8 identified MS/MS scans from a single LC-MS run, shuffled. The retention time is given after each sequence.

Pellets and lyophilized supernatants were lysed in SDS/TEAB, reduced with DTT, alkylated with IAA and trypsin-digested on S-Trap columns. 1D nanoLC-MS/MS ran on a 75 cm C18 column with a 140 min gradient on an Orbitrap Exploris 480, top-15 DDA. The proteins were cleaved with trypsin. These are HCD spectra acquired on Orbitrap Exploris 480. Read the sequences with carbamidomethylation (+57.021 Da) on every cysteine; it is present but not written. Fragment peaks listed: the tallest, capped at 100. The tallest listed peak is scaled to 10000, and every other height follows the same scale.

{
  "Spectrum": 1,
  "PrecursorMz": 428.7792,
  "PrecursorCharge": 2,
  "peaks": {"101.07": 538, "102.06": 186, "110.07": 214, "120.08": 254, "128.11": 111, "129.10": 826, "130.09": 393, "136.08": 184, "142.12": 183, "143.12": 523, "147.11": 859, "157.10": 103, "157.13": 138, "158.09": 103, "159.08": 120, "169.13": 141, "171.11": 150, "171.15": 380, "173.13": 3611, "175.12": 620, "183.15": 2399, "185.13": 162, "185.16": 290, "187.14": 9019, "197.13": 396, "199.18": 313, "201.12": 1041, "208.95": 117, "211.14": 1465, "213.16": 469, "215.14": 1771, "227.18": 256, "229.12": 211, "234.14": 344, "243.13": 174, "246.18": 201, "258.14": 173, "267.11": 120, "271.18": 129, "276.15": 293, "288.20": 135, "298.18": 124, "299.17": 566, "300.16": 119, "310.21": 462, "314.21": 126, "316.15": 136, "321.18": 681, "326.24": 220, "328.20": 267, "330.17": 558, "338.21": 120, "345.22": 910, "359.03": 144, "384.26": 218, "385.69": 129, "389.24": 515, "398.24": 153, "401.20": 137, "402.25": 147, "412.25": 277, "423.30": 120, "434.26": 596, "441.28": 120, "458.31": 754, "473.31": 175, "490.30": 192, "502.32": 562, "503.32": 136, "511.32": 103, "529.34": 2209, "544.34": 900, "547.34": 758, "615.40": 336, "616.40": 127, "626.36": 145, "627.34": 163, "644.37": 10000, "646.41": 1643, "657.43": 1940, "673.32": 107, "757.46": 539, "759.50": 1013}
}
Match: PLVILSSK, 98%
Labelled peaks:
129.10,y1-H2O
130.09,y1-NH3
147.11,y1
183.15,a2
211.14,b2
234.14,y2
310.21,b3
314.21,int. ILS
321.18,y3
326.24,int. LVI
423.30,b4
434.26,y4
547.34,y5
646.41,y6
759.50,y7
Retention time: 65.9 min

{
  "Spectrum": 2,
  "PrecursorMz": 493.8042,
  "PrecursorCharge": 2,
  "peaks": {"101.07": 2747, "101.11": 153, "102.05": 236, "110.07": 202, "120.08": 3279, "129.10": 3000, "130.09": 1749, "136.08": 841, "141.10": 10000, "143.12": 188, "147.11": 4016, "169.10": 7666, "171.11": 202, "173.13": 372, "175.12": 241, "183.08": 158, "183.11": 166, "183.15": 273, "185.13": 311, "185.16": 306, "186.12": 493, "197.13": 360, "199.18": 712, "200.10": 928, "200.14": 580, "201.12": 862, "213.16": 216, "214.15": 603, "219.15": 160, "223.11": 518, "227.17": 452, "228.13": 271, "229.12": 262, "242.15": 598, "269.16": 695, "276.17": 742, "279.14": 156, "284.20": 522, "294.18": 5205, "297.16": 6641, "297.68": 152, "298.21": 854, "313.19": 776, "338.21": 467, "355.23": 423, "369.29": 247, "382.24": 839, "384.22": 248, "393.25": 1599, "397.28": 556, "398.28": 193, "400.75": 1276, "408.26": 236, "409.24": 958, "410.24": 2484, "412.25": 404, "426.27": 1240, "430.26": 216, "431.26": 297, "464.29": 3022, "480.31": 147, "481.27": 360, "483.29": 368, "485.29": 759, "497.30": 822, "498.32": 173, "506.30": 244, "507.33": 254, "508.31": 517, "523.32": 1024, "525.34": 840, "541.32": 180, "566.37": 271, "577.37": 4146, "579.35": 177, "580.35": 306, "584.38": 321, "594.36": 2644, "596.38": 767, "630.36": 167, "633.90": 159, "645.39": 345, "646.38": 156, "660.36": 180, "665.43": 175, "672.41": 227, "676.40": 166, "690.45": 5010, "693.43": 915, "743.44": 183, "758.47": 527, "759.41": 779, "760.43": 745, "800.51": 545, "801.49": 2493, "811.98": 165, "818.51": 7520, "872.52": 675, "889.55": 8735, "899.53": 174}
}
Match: PAQIIAVFK, 99%
Labelled peaks:
101.07,immonium Q
101.11,immonium K
120.08,immonium F
129.10,y1-H2O
130.09,y1-NH3
141.10,a2
143.12,int. AV-CO
147.11,y1
169.10,b2
171.11,int. AV
185.13,int. IA
199.18,int. II-CO
200.10,int. AQ
214.15,int. QI-CO
227.17,int. II
242.15,int. QI
269.16,a3
276.17,y2-H2O
279.14,b3-H2O
284.20,int. IAV
294.18,y2
297.16,b3
298.21,int. IIA
313.19,int. AQI
355.23,int. QII
382.24,a4
393.25,y3
397.28,int. IIAV
410.24,b4
426.27,int. AQII
431.26,int. IAVF
464.29,y4
485.29,precursor-NH3 2+
506.30,b5-NH3
523.32,b5
577.37,y5
594.36,b6
665.43,a7
676.40,b7-NH3
690.45,y6
693.43,b7
801.49,y7-NH3
818.51,y7
872.52,y8-NH3
889.55,y8
Retention time: 97.9 min

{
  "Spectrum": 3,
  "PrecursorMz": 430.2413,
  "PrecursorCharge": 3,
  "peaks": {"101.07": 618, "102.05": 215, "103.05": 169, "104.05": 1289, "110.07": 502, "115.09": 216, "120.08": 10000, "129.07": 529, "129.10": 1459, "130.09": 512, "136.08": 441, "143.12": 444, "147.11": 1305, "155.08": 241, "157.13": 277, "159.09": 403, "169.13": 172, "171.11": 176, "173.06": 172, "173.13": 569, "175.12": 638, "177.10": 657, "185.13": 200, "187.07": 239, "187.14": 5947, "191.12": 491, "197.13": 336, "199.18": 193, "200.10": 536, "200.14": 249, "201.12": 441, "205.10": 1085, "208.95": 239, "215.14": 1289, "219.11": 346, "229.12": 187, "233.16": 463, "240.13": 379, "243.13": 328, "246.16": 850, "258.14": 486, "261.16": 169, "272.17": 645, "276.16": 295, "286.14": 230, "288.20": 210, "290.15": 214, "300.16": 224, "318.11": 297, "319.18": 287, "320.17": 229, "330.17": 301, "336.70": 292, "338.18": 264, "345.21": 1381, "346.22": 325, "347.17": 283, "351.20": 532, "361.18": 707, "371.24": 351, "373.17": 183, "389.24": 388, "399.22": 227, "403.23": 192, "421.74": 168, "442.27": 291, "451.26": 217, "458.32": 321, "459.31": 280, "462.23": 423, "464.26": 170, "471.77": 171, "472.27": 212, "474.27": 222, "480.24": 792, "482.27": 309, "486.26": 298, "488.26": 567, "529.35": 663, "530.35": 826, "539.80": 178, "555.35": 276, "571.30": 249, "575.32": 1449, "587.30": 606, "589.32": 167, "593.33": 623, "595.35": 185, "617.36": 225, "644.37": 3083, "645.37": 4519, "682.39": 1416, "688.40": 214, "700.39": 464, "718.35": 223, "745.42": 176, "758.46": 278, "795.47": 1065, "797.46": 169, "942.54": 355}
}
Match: FGAAFLSLHPTK, 99%
Labelled peaks:
110.07,immonium H
120.08,immonium F
129.10,y1-H2O
130.09,y1-NH3
147.11,y1
177.10,a2
200.10,int. GAA
205.10,b2
290.15,int. AAF
319.18,a4
320.17,int. SLH-H2O
338.18,int. SLH
345.21,y3
347.17,b4
389.24,y7-H2O 2+
451.26,int. LSLH
464.26,y4-H2O
471.77,y8 2+
482.27,y4
595.35,y5
682.39,y6
795.47,y7
942.54,y8
Retention time: 66.9 min

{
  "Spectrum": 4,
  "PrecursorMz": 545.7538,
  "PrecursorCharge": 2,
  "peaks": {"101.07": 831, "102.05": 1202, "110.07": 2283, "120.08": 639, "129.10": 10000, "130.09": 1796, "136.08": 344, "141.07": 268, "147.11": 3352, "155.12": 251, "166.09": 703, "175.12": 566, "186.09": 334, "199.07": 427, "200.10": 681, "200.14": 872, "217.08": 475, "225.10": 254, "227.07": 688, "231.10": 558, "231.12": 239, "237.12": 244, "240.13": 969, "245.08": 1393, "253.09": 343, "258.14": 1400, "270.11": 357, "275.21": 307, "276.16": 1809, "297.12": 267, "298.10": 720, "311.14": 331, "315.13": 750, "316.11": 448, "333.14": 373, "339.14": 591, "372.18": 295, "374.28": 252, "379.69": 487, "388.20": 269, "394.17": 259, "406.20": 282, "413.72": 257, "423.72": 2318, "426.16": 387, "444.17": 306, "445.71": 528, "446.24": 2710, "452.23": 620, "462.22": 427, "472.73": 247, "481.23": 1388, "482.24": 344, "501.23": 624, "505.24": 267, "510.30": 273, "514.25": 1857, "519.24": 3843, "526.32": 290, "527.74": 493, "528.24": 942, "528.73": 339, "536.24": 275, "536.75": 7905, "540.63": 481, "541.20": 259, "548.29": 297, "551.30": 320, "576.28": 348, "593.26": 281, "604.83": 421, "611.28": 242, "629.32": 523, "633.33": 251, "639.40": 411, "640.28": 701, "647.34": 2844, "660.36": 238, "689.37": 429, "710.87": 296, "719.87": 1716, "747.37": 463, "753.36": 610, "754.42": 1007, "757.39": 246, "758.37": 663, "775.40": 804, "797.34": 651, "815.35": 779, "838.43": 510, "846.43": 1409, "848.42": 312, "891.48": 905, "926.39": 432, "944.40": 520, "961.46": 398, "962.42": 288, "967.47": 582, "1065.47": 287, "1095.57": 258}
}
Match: EDAQKGGEEK, 99%
Labelled peaks:
101.07,immonium Q
102.05,a1
129.10,y1-H2O
130.09,y1-NH3
147.11,y1
200.10,int. AQ
217.08,a2
227.07,b2-H2O
245.08,b2
258.14,y2-H2O
276.16,y2
298.10,b3-H2O
315.13,int. DAQ
316.11,b3
372.18,int. KGGE
379.69,y7-NH3 2+
388.20,y7 2+
423.72,y8 2+
426.16,b4-H2O
444.17,b4
462.22,y4
472.73,y9-NH3 2+
481.23,y9 2+
501.23,y5-H2O
519.24,y5
536.75,precursor-H2O 2+
611.28,b6-H2O
629.32,y6-H2O
647.34,y6
757.39,y7-H2O
758.37,y7-NH3
775.40,y7
797.34,b8-H2O
815.35,b8
846.43,y8
926.39,b9-H2O
944.40,b9
961.46,y9
Retention time: 35.3 min

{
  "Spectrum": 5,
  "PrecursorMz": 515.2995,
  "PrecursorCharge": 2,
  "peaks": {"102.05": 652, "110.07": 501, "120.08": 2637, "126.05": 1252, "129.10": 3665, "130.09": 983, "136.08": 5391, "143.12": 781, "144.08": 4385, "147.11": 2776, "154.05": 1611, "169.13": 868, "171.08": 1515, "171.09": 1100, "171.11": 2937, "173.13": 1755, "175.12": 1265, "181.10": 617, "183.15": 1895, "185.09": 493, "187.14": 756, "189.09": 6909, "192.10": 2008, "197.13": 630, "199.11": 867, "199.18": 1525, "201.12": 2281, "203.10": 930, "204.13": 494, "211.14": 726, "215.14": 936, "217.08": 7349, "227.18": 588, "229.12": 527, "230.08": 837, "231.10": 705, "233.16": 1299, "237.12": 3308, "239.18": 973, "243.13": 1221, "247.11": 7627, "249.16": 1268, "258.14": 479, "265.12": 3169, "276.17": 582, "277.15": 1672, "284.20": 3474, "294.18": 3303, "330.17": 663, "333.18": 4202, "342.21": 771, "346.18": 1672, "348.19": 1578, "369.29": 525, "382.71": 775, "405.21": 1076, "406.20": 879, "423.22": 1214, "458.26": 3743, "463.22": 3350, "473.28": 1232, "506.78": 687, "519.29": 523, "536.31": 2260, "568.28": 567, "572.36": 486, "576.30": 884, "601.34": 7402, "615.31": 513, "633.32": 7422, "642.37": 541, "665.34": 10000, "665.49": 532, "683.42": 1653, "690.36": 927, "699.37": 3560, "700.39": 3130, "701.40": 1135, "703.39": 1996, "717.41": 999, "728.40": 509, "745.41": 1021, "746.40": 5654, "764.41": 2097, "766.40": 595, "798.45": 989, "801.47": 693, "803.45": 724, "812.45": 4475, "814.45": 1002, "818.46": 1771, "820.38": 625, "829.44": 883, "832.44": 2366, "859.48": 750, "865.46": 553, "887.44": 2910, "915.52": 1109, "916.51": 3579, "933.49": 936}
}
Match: IGIIGLN(deam)GSGK, 99%
Labelled peaks:
129.10,y1-H2O
130.09,y1-NH3
143.12,a2
147.11,y1
171.11,b2
204.13,y2
284.20,b3
348.19,y4
463.22,y5
576.30,y6
615.31,y7-H2O
633.32,y7
746.40,y8
859.48,y9
916.51,y10
Retention time: 71.9 min

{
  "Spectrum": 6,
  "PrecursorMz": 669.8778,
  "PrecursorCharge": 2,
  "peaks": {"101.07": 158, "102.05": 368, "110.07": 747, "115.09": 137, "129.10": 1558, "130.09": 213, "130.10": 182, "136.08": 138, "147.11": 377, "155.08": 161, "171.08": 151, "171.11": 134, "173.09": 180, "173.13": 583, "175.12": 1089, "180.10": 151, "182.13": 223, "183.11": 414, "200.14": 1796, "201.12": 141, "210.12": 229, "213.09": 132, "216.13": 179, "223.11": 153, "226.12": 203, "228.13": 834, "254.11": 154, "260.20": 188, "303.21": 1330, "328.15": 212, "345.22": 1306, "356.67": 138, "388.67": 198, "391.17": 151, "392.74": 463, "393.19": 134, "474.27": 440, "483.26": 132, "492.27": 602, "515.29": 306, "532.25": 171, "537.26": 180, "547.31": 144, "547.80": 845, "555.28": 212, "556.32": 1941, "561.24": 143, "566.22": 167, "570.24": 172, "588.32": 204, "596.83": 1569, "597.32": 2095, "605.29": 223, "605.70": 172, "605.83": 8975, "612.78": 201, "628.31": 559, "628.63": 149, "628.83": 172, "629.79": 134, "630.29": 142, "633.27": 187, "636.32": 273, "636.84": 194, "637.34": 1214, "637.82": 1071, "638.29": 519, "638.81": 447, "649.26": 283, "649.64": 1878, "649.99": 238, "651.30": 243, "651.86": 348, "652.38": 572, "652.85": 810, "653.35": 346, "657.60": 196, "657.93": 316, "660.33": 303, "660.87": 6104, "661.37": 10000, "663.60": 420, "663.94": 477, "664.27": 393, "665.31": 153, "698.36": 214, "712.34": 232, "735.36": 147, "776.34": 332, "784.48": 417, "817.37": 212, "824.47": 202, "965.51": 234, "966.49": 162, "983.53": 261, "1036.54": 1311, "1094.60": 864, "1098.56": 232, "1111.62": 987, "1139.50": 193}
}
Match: QVPTEIRPDRK, 95%
Labelled peaks:
101.07,a1
102.05,immonium E
129.10,y1-H2O
130.09,y1-NH3
147.11,y1
200.14,a2
210.12,b2-H2O
213.09,int. PD
228.13,b2
303.21,y2
328.15,int. PTE
392.74,y6 2+
515.29,y4
537.26,b5-H2O
547.31,y9-H2O 2+
547.80,y9-NH3 2+
555.28,b5
556.32,y9 2+
588.32,b10-NH3 2+
596.83,b10 2+
660.87,precursor-H2O 2+
661.37,precursor-NH3 2+
784.48,y6
824.47,b7
1036.54,b9
1094.60,y9-NH3
1111.62,y9
Retention time: 36.4 min

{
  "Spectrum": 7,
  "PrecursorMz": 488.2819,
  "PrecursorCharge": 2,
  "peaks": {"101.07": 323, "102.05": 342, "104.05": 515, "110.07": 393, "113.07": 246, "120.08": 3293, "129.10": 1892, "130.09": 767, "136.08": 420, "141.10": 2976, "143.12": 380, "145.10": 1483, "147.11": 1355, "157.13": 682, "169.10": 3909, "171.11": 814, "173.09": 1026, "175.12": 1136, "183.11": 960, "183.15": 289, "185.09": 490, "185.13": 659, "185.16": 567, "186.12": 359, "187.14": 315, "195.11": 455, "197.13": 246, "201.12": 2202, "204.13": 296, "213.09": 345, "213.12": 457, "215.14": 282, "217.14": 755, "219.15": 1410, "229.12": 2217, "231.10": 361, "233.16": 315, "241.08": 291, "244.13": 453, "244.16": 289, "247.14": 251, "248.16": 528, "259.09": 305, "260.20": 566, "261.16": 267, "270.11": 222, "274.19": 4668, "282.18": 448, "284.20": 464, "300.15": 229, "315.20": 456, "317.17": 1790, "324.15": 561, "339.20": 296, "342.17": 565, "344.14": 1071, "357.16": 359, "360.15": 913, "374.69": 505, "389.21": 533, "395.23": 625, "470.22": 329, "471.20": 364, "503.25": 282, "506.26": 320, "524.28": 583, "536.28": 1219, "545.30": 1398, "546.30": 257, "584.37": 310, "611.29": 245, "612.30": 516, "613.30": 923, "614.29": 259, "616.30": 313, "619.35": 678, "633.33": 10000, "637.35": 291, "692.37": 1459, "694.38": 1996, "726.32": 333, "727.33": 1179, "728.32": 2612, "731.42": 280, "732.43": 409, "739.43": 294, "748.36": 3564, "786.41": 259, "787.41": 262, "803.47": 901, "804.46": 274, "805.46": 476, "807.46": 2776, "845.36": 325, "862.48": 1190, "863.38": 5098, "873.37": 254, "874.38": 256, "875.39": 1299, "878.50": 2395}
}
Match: PALGIEFTK, 99%
Labelled peaks:
102.05,immonium E
120.08,immonium F
129.10,y1-H2O
130.09,y1-NH3
141.10,a2
147.11,y1
169.10,b2
248.16,y2
282.18,b3
284.20,int. LGI
300.15,int. GIE
339.20,b4
395.23,y3
506.26,y4-H2O
524.28,y4
619.35,y5-H2O
637.35,y5
694.38,y6
807.46,y7
878.50,y8
Retention time: 67.6 min

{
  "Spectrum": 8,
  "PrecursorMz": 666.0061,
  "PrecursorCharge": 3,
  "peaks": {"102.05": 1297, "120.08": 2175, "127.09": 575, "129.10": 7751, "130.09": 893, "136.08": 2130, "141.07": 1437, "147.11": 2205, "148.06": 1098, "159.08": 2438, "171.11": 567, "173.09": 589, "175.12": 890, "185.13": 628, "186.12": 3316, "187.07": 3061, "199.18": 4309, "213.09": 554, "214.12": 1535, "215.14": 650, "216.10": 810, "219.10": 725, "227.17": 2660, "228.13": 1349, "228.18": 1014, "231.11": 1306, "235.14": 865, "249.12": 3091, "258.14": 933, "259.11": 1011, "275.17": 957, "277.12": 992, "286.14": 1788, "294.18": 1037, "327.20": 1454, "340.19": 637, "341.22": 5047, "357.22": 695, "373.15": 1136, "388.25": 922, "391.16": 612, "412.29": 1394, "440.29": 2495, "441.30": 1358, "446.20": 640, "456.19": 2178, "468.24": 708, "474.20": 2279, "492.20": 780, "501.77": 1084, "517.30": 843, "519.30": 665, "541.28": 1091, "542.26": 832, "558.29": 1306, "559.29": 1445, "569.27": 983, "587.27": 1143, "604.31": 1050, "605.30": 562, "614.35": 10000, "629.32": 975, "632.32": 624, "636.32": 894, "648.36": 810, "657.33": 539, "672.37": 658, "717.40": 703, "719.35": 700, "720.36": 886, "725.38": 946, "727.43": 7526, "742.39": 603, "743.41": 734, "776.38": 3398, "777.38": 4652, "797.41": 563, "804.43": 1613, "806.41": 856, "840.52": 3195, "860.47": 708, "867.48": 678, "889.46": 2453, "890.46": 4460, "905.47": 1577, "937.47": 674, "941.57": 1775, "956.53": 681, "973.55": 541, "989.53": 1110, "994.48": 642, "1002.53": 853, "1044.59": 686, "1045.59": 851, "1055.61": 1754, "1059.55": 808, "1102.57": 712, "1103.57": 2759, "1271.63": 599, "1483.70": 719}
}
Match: GEVVKPDPN(deam)GPTSLYFFK, 98%
Labelled peaks:
102.05,immonium E
120.08,immonium F
129.10,y1-H2O
130.09,y1-NH3
136.08,immonium Y
147.11,y1
159.08,a2
187.07,b2
258.14,a3
286.14,b3
294.18,y2
501.77,y8 2+
604.31,y4
636.32,y11 2+
717.40,y5
725.38,b7
804.43,y6
806.41,y14 2+
905.47,y7
937.47,b9
994.48,b10
1002.53,y8
1059.55,y9
1271.63,y11
1483.70,y13
Retention time: 79.1 min